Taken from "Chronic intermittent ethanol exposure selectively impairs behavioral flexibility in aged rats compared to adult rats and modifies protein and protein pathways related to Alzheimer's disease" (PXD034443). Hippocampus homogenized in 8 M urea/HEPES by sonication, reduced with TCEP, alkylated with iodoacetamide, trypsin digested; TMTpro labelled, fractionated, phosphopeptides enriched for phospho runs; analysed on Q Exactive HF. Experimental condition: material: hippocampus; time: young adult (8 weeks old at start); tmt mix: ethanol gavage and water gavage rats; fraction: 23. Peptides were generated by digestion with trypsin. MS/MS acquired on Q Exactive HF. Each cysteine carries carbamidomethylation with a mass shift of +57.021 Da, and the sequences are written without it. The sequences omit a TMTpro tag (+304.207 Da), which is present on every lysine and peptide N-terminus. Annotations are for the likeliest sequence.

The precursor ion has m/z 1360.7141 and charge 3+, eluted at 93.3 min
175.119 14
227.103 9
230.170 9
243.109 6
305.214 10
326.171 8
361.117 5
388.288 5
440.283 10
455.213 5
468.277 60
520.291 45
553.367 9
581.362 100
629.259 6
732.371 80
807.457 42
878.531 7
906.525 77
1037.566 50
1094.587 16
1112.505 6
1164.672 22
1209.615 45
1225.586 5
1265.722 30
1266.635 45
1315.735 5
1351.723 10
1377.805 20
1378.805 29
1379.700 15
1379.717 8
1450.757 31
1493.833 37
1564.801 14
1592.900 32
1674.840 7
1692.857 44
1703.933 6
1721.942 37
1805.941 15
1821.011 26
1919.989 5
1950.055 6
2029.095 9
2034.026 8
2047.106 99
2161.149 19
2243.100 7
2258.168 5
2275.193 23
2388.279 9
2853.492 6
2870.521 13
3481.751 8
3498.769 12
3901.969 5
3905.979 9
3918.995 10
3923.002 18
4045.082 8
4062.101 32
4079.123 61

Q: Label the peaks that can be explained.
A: 175.119: y1 | 520.291: y4 | 732.371: y6 | 1164.672: y7 | 1265.722: y8 | 1378.805: y9 | 1493.833: y10 | 1592.900: y11 | 1721.942: y12 | 1821.011: y13 | 1950.055: y14 | 2047.106: y15 | 2161.149: y16 | 2275.193: y17 | 2388.279: y18 | 468.277: b1 | 581.362: b2 | 807.457: b4 | 906.525: b5 | 1037.566: b6 | 1094.587: b7 | 1209.615: b8 | 1266.635: b9 | 1379.717: b10 | 1450.757: b11 | 1564.801: b12 | 1692.857: b13 | 1805.941: b14 | 1919.989: b15 | 2034.026: b16 | 1703.933: y12-H2O | 2029.095: y15-H2O | 2258.168: y17-NH3 | 2853.492: y23-H2O | 3481.751: y29-H2O | 1674.840: b13-H2O | 2243.100: b18-NH3 | 440.283: a1 | 553.367: a2 | 878.531: a5 | 1351.723: a10 | 227.103: int. PE | 243.109: int. NQ | 326.171: int. PEV | 361.117: int. MGDG | 455.213: int. PEVE | 629.259: int. PEVMGD | 305.214: intact tag

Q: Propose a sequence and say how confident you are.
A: YLPEVMGDGLANQINNPEVEVDITKPDMTIR
Conf.: almost certain, 99%
Runners-up: nothing close

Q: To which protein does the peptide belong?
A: Glypican-1 (Gpc1, P35053), residues 424 to 454.

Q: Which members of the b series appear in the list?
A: b1, b2, b4, b5, b6, b7, b8, b9, b10, b11, b12, b13, b14, b15 and b16.